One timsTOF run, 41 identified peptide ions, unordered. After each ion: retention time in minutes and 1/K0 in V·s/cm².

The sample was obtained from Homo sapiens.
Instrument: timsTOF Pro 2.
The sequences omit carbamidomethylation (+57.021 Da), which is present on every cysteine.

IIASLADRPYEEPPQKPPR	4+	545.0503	51.1	0.905
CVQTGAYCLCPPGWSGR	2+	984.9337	67.6	1.147
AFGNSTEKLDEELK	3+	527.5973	51.4	0.834
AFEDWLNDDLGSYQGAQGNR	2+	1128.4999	82.5	1.235
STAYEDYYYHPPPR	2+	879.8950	49.3	1.136
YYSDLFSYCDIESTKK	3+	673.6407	69.1	0.918
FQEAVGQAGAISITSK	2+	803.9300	59.2	1.078
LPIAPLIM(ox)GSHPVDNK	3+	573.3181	63.1	0.939
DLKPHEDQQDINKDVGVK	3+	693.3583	37.8	0.926
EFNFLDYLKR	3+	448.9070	83.6	0.758
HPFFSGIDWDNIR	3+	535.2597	78.7	0.808
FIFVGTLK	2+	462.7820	71.8	0.830
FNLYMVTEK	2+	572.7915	68.1	0.915
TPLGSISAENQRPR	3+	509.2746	38.8	0.864
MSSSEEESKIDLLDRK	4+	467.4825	48.7	0.784
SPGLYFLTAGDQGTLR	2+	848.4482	80.2	1.112
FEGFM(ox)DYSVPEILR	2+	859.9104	87.1	1.084
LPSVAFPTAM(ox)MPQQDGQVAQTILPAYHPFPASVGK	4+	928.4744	92.8	1.119
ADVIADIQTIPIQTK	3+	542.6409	78.2	0.878
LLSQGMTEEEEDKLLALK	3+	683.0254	73.6	0.977
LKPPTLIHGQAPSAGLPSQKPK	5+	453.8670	50.4	0.835
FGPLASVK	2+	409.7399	51.4	0.766
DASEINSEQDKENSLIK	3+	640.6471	46.8	0.905
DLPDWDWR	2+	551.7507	76.5	0.865
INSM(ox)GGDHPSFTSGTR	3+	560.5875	32.0	0.865
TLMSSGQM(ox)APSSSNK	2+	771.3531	31.6	1.026
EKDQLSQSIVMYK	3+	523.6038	54.3	0.816
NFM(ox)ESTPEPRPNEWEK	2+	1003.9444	50.2	1.167
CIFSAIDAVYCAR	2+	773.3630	81.9	1.047
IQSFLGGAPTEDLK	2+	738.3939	68.3	1.036
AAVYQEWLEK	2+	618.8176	64.4	0.934
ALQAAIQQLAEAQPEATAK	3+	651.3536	72.1	0.961
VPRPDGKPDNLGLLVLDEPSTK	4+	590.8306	69.0	0.943
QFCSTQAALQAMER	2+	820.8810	61.5	1.083
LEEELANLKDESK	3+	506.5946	48.1	0.813
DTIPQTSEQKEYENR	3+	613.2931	35.6	0.875
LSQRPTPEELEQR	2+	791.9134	38.5	1.069
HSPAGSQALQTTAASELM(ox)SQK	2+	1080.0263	49.4	1.238
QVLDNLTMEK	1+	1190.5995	56.8	1.422
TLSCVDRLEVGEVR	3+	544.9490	57.0	0.831
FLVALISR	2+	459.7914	73.8	0.845